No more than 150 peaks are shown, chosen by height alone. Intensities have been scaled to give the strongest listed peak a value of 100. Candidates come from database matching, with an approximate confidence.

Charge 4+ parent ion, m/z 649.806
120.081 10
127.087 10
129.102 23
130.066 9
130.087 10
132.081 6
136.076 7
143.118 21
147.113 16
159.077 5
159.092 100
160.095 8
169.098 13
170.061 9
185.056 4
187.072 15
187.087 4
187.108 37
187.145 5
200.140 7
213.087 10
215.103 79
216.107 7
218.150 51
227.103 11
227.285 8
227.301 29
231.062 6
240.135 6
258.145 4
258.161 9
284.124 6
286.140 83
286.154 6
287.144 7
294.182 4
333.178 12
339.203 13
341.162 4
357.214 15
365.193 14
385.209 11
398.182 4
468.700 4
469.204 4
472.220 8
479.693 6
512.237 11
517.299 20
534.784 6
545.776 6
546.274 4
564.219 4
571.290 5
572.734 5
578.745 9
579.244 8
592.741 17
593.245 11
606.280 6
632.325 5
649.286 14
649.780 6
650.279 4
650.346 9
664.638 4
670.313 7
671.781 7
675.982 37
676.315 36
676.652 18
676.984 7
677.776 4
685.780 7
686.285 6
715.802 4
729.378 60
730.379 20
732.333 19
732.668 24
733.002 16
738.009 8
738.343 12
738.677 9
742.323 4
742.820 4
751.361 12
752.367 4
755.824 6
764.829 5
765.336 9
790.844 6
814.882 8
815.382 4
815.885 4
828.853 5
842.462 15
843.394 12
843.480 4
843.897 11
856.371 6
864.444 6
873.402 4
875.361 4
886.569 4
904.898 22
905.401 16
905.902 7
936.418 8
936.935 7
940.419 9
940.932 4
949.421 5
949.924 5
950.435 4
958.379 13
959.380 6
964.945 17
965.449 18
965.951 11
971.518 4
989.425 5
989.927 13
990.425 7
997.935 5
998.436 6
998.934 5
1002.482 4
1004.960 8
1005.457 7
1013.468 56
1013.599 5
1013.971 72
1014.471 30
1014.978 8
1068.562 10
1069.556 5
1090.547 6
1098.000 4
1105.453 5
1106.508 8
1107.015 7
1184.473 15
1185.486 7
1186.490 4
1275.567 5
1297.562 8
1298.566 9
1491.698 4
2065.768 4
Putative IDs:
- VDAVWPGWGHASENPELPDALDAK and a sodium ion in place of a proton (+21.982 Da), position not fixed by the fragments - highly likely
Observed mass: 2595.195 Da
Peak assignments: immonium W (159.092) | b(3) (286.140) | b(2) (215.103) | y(19) 2+ isotope (1013.971) | y(7) (729.378) | y(19) 2+ (1013.468) | y(2) (218.150) | y(19) 3+ (675.982) | a(2) (187.108) | y(19) 3+ isotope (676.315) | y(19) 2+ 2nd isotope (1014.471) | y(1)-H2O (129.102) | y(7) isotope (730.379) | y(5) (517.299) | y(18) 2+ isotope (965.449) | y(19) 3+ 2nd isotope (676.652) | y(18) 2+ (964.945) | y(1) (147.113) | y(8) (842.462) | a(4) (357.214) | internal DA (187.072) | y(7) 2+ (365.193) | y(3) (333.178) | y(16) 2+ (843.394) | y(20) 3+ isotope (738.343) | internal PDALD (512.237) | y(16) 2+ isotope (843.897) | y(18) 2+ 2nd isotope (965.951) | internal PE (227.103) | b(4) (385.209) | y(1)-NH3 (130.087) | y(10) (1068.562) | internal PD (213.087) | internal VW-CO (258.161) | b(14) 2+ isotope (765.336) | y(20) 3+ 2nd isotope (738.677) | y(19)-NH3 2+ (1004.960) | immonium W isotope (160.095) | y(20) 3+ (738.009) | y(19) 2+ 3rd isotope (1014.978) | y(20) 2+ (1106.508) | internal DAVW (472.220) | y(15) 2+ (814.882) | y(20) 2+ isotope (1107.015) | y(19) 3+ 3rd isotope (676.984) | b(2) isotope (216.107) | y(2)-H2O (200.140) | b(3) isotope (287.144) | y(19)-NH3 2+ isotope (1005.457) | internal PGWGHA (606.280) | internal PDA (284.124) | y(10) 2+ (534.784) | b(14)-H2O 2+ (755.824) | internal VW (286.154) | y(10) isotope (1069.556) | b(14) 2+ (764.829) | b(5) (571.290) | internal AS (159.077) | y(6) (632.325) | y(14) (1491.698) | internal PGWG (398.182) | a(3) (258.145) | y(15) 2+ 2nd isotope (815.885) | internal WPG (341.162) | y(20)-NH3 2+ (1098.000) | y(15) 2+ isotope (815.382)

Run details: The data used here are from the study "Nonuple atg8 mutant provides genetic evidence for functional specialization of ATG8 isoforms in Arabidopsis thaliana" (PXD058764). Sample origin: Arabidopsis thaliana. The sample: strain: Col-0; material: seedlings, 7-day-old; extract: streptavidin pull-down of biotinylated proteins, on-bead trypsin digest. Cleavage enzyme: trypsin. Which instrument and fragmentation? Orbitrap Exploris 480 and HCD.